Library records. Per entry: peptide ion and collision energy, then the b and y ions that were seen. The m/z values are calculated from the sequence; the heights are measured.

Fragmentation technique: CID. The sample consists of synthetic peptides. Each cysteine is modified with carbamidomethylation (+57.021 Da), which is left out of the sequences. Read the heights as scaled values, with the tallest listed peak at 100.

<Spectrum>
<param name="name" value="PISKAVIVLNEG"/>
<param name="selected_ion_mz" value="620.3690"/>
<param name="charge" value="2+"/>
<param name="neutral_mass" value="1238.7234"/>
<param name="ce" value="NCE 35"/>
<x>205.082 211.144 298.176 298.692 319.125 355.234 404.768 426.271 432.209 461.310 471.785 497.308 515.301 518.332 531.277 571.843 582.853 596.377 644.361 709.461 743.430 808.529 814.467 921.613 942.562 1029.594 1035.656</x>
<ab>4 7 3 1 22 3 2 9 36 9 5 9 5 27 40 9 88 52 33 77 10 100 18 66 2 20 20</ab>
<assignment>"y2" "b2" "b3" "b6^2+" "y3" "b7^2+" "b8^2+" "b4" "y4" "b9^2+" "y9^2+" "b5" "y10^2+" "b10^2+" "y5" "y11^2+" "b11^2+" "b6" "y6" "b7" "y7" "b8" "y8" "b9" "y9" "y10" "b10"</assignment>
</Spectrum>

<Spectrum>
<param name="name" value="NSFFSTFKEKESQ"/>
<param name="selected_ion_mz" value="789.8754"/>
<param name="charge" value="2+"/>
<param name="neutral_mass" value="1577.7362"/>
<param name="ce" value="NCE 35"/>
<x>234.108 349.151 363.151 374.695 491.246 496.219 498.753 542.269 583.251 608.803 615.804 620.289 673.325 684.299 689.338 716.841 732.854 748.384 831.367 895.452 959.462 996.500 1083.532 1088.505 1216.600 1230.600 1345.642 1377.668 1432.674</x>
<ab>4 21 3 3 14 6 2 6 3 6 21 20 24 5 41 100 24 31 5 25 6 24 43 16 19 31 11 3 13</ab>
<assignment>"y2" "b3" "y3" "y6^2+" "y4" "b4" "y8^2+" "y9^2+" "b5" "b10^2+" "y10^2+" "y5" "b11^2+" "b6" "y11^2+" "b12^2+" "y12^2+" "y6" "b7" "y7" "b8" "y8" "y9" "b9" "b10" "y10" "b11" "y11" "b12"</assignment>
</Spectrum>

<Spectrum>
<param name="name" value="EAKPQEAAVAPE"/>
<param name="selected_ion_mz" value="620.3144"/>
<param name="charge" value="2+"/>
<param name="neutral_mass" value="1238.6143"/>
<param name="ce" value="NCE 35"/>
<x>245.113 316.150 329.182 415.219 462.743 486.256 498.261 520.275 546.788 554.293 555.793 557.293 683.336 754.373 825.410 911.447 924.479 995.516</x>
<ab>63 24 1 2 4 3 7 2 13 1 3 2 1 4 5 6 36 100</ab>
<assignment>"y2" "y3" "b3" "y4" "b9^2+" "y5" "b10^2+" "y10^2+" "b11^2+" "b5" "y11^2+" "y6" "b6" "b7" "b8" "y9" "b9" "b10"</assignment>
</Spectrum>

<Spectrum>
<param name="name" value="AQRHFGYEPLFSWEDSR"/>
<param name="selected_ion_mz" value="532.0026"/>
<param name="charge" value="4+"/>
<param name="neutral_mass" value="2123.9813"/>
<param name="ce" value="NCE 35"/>
<x>262.151 346.654 362.842 377.178 390.170 400.537 430.712 449.560 463.704 478.570 493.263 495.233 506.221 520.246 540.597 543.759 583.611 600.301 621.953 673.836 692.300 717.352 779.332 810.391 926.400</x>
<ab>19 22 1 29 35 4 2 19 40 40 3 17 51 5 9 22 34 57 5 100 20 50 19 14 5</ab>
<assignment>"y2" "y5^2+" "b9^3+" "y3" "y6^2+" "b10^3+" "b7^2+" "b11^3+" "y7^2+" "b12^3+" "b4" "b8^2+" "y4" "y8^2+" "b13^3+" "b9^2+" "b14^3+" "b10^2+" "b15^3+" "b11^2+" "y5" "b12^2+" "y6" "b13^2+" "y7"</assignment>
</Spectrum>

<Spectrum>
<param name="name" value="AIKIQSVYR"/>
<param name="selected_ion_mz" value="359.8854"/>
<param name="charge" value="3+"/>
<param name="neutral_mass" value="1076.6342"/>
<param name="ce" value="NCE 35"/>
<x>157.115 175.119 185.128 219.129 262.645 277.687 321.203 338.182 370.737 383.216 426.307 437.251 447.264 503.806 524.283 641.398</x>
<ab>26 8 15 1 2 4 3 15 2 1 2 4 100 15 9 2</ab>
<assignment>"b3^2+" "y1" "b2" "y3^2+" "y4^2+" "b5^2+" "b6^2+" "y2" "b7^2+" "y6^2+" "b4" "y3" "y7^2+" "y8^2+" "y4" "b6"</assignment>
</Spectrum>

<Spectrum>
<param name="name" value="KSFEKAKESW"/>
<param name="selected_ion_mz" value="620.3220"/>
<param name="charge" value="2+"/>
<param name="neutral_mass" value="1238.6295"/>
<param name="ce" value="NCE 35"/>
<x>205.097 216.134 292.129 310.656 346.192 363.203 410.240 421.172 439.224 474.761 492.245 512.759 518.277 549.267 556.275 691.377 748.399 819.472 877.441 948.515 1024.510 1035.547 1111.542</x>
<ab>14 4 22 2 2 2 6 4 3 15 14 17 63 20 100 12 33 25 17 21 28 7 52</ab>
<assignment>"y1" "b2" "y2" "y5^2+" "b6^2+" "b3" "b7^2+" "y3" "y7^2+" "b8^2+" "b4" "y8^2+" "b9^2+" "y4" "y9^2+" "b6" "y6" "b7" "y7" "b8" "y8" "b9" "y9"</assignment>
</Spectrum>

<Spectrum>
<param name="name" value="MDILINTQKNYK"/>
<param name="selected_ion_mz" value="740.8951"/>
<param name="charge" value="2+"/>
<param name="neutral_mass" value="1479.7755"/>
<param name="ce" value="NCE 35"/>
<x>247.075 310.176 360.159 424.219 448.235 473.243 504.777 552.314 561.319 586.327 617.861 667.842 675.375 680.373 700.370 781.420 801.417 895.463 929.476 1008.547 1057.571 1121.631 1171.614 1234.715 1334.677 1349.742</x>
<ab>10 7 45 15 3 30 10 12 26 15 89 3 14 9 4 22 4 100 3 66 4 20 10 3 11 1</ab>
<assignment>"b2" "y2" "b3" "y3" "y7^2+" "b4" "y8^2+" "y4" "y9^2+" "b5" "y10^2+" "b11^2+" "y11^2+" "y5" "b6" "y6" "b7" "y7" "b8" "y8" "b9" "y9" "b10" "y10" "b11" "y11"</assignment>
</Spectrum>

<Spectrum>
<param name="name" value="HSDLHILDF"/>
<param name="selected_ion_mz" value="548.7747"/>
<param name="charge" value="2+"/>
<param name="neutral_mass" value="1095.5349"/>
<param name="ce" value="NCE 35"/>
<x>166.086 225.098 281.113 295.638 340.125 352.180 394.197 408.722 453.209 466.235 507.281 590.268 644.340 703.352 757.424 816.436 872.451 931.463 959.483</x>
<ab>3 1 10 20 4 35 10 20 6 100 4 20 2 23 3 9 2 2 3</ab>
<assignment>"y1" "b2" "y2" "b5^2+" "b3" "b6^2+" "y3" "b7^2+" "b4" "b8^2+" "y4" "b5" "y5" "b6" "y6" "b7" "y7" "b8" "y8"</assignment>
</Spectrum>

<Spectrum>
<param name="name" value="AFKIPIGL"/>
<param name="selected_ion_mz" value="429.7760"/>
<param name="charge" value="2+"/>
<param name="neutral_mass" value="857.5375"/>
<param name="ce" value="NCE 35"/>
<x>132.102 189.123 219.113 302.207 347.208 364.229 394.257 399.260 460.292 512.344 557.345 640.439 670.429 727.450 787.508</x>
<ab>3 17 27 2 9 6 9 19 13 25 2 100 34 11 4</ab>
<assignment>"y1" "y2" "b2" "y3" "b3" "b7^2+" "y7^2+" "y4" "b4" "y5" "b5" "y6" "b6" "b7" "y7"</assignment>
</Spectrum>

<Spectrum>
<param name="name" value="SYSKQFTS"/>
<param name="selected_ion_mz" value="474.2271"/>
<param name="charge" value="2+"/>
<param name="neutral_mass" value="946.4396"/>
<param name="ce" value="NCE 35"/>
<x>207.098 251.103 338.135 354.166 371.182 421.706 430.711 466.230 594.288 610.320 697.352 741.357 842.404</x>
<ab>6 25 6 6 3 100 9 9 6 6 69 16 19</ab>
<assignment>"y2" "b2" "b3" "y3" "b6^2+" "b7^2+" "y7^2+" "b4" "b5" "y5" "y6" "b6" "b7"</assignment>
</Spectrum>

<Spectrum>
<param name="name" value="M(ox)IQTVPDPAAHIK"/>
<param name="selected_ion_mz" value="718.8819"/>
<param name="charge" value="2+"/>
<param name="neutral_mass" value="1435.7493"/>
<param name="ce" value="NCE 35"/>
<x>260.197 261.127 376.208 389.185 397.256 468.293 474.269 490.233 524.793 588.822 589.301 636.383 645.364 686.354 751.410 801.381 848.462 947.531 1040.508 1048.579 1176.637 1177.567 1290.651</x>
<ab>2 2 11 9 3 1 1 7 1 5 24 27 4 23 1 5 100 7 2 19 5 4 2</ab>
<assignment>"y2" "b2" "y7^2+" "b3" "y3" "y4" "y9^2+" "b4" "y10^2+" "y11^2+" "b5" "y6" "y12^2+" "b6" "y7" "b7" "y8" "y9" "b10" "y10" "y11" "b11" "b12"</assignment>
</Spectrum>

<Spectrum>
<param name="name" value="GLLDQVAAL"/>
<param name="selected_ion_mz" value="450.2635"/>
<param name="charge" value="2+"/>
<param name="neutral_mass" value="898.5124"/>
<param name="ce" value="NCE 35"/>
<x>132.102 203.139 274.176 284.197 373.245 399.224 501.303 527.282 616.330 626.351 697.388 729.414 768.425</x>
<ab>17 38 42 8 75 21 25 67 17 58 62 8 100</ab>
<assignment>"y1" "y2" "y3" "b3" "y4" "b4" "y5" "b5" "y6" "b6" "b7" "y7" "b8"</assignment>
</Spectrum>

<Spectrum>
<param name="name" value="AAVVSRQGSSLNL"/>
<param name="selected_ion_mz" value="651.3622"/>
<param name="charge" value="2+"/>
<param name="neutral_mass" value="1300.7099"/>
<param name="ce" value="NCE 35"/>
<x>242.150 246.145 341.218 359.229 385.219 428.250 428.735 446.261 472.251 481.257 528.793 530.791 533.293 580.325 584.352 585.815 590.314 615.844 712.410 718.373 769.432 856.464 874.474 943.496 961.506 1056.580 1060.575 1170.623</x>
<ab>7 15 7 6 2 7 5 9 5 3 13 21 11 19 30 100 17 13 22 16 21 28 10 21 24 53 10 2</ab>
<assignment>"b3" "y2" "b4" "y3" "b8^2+" "b5" "b9^2+" "y4" "b10^2+" "y9^2+" "b11^2+" "y10^2+" "y5" "y11^2+" "b6" "b12^2+" "y6" "y12^2+" "b7" "y7" "b8" "b9" "y8" "b10" "y9" "b11" "y10" "b12"</assignment>
</Spectrum>

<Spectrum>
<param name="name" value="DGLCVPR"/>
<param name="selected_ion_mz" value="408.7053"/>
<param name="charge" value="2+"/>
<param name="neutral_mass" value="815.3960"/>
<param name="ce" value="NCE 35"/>
<x>173.056 175.119 266.139 272.172 286.140 322.681 351.192 371.240 446.170 531.271 545.239 642.292 644.355</x>
<ab>3 9 13 42 29 25 3 39 16 100 14 2 3</ab>
<assignment>"b2" "y1" "y4^2+" "y2" "b3" "y5^2+" "y6^2+" "y3" "b4" "y4" "b5" "b6" "y5"</assignment>
</Spectrum>